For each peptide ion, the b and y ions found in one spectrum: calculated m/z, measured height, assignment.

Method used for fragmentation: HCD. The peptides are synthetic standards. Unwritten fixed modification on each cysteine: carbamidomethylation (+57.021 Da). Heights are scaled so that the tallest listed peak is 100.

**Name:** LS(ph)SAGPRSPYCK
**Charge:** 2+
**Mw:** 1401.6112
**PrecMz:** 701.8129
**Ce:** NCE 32
147.113; 47 (y1)
307.143; 100 (y2)
454.226; 9 (y7++)
470.207; 10 (y3)
482.737; 17 (y8++)
518.256; 9 (y9++)
561.772; 33 (y10++)
567.260; 24 (y4)
654.292; 13 (y5)
907.445; 32 (y7)
964.467; 47 (y8)
1035.504; 22 (y9)
1122.536; 13 (y10)

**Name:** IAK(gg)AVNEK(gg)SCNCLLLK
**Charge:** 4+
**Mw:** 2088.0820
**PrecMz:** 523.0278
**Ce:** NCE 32
147.113; 100 (y1)
185.128; 44 (b2)
187.144; 10 (y3++)
214.137; 7 (b3++)
260.197; 95 (y2)
373.281; 66 (y3)
427.266; 30 (b3)
486.365; 49 (y4)
498.303; 33 (b4)
597.372; 24 (b5)
625.323; 34 (y9++)
646.396; 40 (y5)
665.333; 7 (b10++)
689.844; 20 (y10++)
746.866; 23 (y11++)
760.439; 43 (y6)
796.400; 11 (y12++)
831.919; 6 (y13++)
840.457; 7 (b7)
920.469; 33 (y7)
1007.501; 75 (y8)
1249.639; 8 (y9)

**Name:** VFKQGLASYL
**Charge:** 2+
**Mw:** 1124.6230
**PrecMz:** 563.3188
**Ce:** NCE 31
132.102; 57 (y1)
247.144; 37 (b2)
295.165; 99 (y2)
382.197; 10 (y3)
416.240; 9 (b8++)
453.234; 8 (y4)
503.298; 13 (b4)
513.785; 5 (y9++)
673.403; 21 (b6)
744.440; 23 (b7)
751.398; 11 (y7)
831.472; 66 (b8)
879.493; 100 (y8)
994.536; 19 (b9)
1026.562; 38 (y9)

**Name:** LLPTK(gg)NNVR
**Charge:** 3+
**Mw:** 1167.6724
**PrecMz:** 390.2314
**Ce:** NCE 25
175.119; 3 (y1)
227.175; 10 (b2)
274.187; 2 (y2)
372.709; 1 (y5++)
388.230; 2 (y3)
423.233; 7 (y6++)
471.759; 100 (y7++)
502.273; 7 (y4)
528.301; 3 (y8++)
744.411; 8 (y5)
845.459; 12 (y6)

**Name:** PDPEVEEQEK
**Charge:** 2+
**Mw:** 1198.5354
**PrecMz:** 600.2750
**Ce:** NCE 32
147.113; 9 (y1)
213.087; 49 (b2)
276.155; 3 (y2)
310.140; 1 (b3)
404.214; 6 (y3)
439.182; 3 (b4)
494.235; 100 (y8++)
533.257; 9 (y4)
538.251; 3 (b5)
551.749; 5 (y9++)
662.299; 21 (y5)
761.368; 37 (y6)
796.336; 1 (b7)
890.410; 19 (y7)
987.463; 82 (y8)
1102.490; 15 (y9)

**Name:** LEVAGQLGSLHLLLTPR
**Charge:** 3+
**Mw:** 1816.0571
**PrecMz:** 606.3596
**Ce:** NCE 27
243.134; 80 (b2)
272.172; 7 (y2)
342.202; 19 (b3)
373.219; 11 (y3)
413.239; 5 (b4)
425.269; 3 (y7++)
486.303; 6 (y4)
525.327; 3 (y9++)
553.838; 19 (y10++)
598.320; 2 (b6)
599.388; 9 (y5)
610.380; 18 (y11++)
666.388; 3 (b13++)
674.409; 6 (y12++)
702.920; 69 (y13++)
712.472; 7 (y6)
738.438; 88 (y14++)
787.972; 100 (y15++)
849.531; 9 (y7)
852.494; 13 (y16++)
962.615; 2 (y8)
1049.647; 3 (y9)
1106.668; 11 (y10)
1219.752; 4 (y11)

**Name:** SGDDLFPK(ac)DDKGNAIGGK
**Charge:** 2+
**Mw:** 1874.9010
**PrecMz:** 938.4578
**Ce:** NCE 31
147.113; 1 (y1)
204.134; 3 (y2)
260.088; 5 (b3)
261.156; 20 (y3)
374.240; 6 (y4)
375.115; 21 (b4)
445.277; 5 (y5)
488.199; 17 (b5)
616.341; 8 (y7)
621.328; 57 (y12++)
635.267; 6 (b6)
694.862; 22 (y13++)
744.436; 9 (y8)
751.404; 2 (y14++)
859.463; 9 (y9)
974.490; 10 (y10)
1144.596; 8 (y11)
1241.648; 100 (y12)
1388.717; 17 (y13)

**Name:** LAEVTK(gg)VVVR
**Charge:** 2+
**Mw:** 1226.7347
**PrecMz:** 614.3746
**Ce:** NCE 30
175.119; 24 (y1)
185.128; 54 (b2)
274.187; 12 (y2)
314.171; 40 (b3)
373.256; 15 (y3)
408.259; 14 (y6++)
413.239; 9 (b4)
457.793; 12 (y7++)
472.324; 23 (y4)
522.314; 10 (y8++)
557.833; 13 (y9++)
714.462; 28 (y5)
815.510; 100 (y6)
914.578; 52 (y7)
1043.621; 48 (y8)
1114.658; 13 (y9)

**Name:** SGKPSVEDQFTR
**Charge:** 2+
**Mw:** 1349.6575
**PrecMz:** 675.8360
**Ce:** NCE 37
145.061; 1 (b2)
175.119; 9 (y1)
273.156; 4 (b3)
276.167; 2 (y2)
370.208; 3 (b4)
423.235; 3 (y3)
539.762; 6 (y9++)
551.294; 33 (y4)
603.809; 2 (y10++)
666.321; 12 (y5)
795.363; 14 (y6)
894.432; 12 (y7)
981.464; 24 (y8)
1078.516; 100 (y9)

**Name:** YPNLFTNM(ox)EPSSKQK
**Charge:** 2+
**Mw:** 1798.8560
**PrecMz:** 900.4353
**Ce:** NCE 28
261.123; 12 (b2)
275.171; 25 (y2)
375.166; 25 (b3)
488.250; 25 (b4)
635.319; 25 (b5)
674.383; 62 (y6)
713.356; 12 (y12++)
770.377; 25 (y13++)
818.904; 100 (y14++)
1064.504; 12 (y9)
1126.487; 25 (b9)
1165.552; 50 (y10)
1312.620; 50 (y11)
1425.704; 12 (y12)
1539.747; 25 (y13)

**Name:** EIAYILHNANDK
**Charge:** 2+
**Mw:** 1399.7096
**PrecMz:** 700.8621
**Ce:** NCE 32
147.113; 15 (y1)
243.134; 53 (b2)
262.140; 16 (y2)
314.171; 61 (b3)
349.664; 7 (y6++)
376.183; 14 (y3)
406.206; 13 (y7++)
447.220; 18 (y4)
462.749; 12 (y8++)
477.234; 29 (b4)
544.280; 23 (y9++)
561.263; 54 (y5)
579.799; 37 (y10++)
590.318; 9 (b5)
636.341; 8 (y11++)
698.322; 92 (y6)
703.403; 2 (b6)
811.406; 100 (y7)
840.461; 4 (b7)
924.490; 61 (y8)
954.504; 3 (b8)
1025.542; 3 (b9)
1087.553; 41 (y9)
1158.590; 60 (y10)
1254.611; 5 (b11)

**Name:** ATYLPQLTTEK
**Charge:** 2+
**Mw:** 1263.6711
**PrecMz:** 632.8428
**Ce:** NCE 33
147.113; 3 (y1)
173.092; 10 (b2)
276.155; 2 (y2)
336.155; 22 (b3)
377.203; 6 (y3)
408.727; 33 (y7++)
449.239; 3 (b4)
465.269; 2 (y8++)
478.251; 13 (y4)
591.335; 12 (y5)
719.393; 4 (y6)
816.446; 100 (y7)
929.530; 11 (y8)
1092.594; 7 (y9)

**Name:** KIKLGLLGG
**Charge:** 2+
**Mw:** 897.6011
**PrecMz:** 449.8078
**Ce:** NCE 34
133.061; 100 (y2)
242.186; 25 (b2)
246.145; 50 (y3)
327.239; 12 (b6++)
370.281; 85 (b3)
383.781; 17 (b7++)
412.292; 35 (b8++)
416.250; 4 (y5)
483.365; 10 (b4)
529.334; 6 (y6)
540.387; 12 (b5)
653.471; 69 (b6)
657.429; 50 (y7)
766.555; 23 (b7)
770.513; 33 (y8)

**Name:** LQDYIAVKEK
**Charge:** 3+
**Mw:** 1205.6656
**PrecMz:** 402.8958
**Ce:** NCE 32
147.113; 15 (y1)
242.150; 18 (b2)
252.163; 2 (y4++)
276.155; 30 (y2)
287.682; 4 (y5++)
344.224; 5 (y6++)
357.177; 25 (b3)
404.250; 55 (y3)
425.755; 2 (y7++)
483.269; 2 (y8++)
503.319; 35 (y4)
520.240; 7 (b4)
574.356; 100 (y5)
687.440; 32 (y6)
850.503; 7 (y7)
965.530; 3 (y8)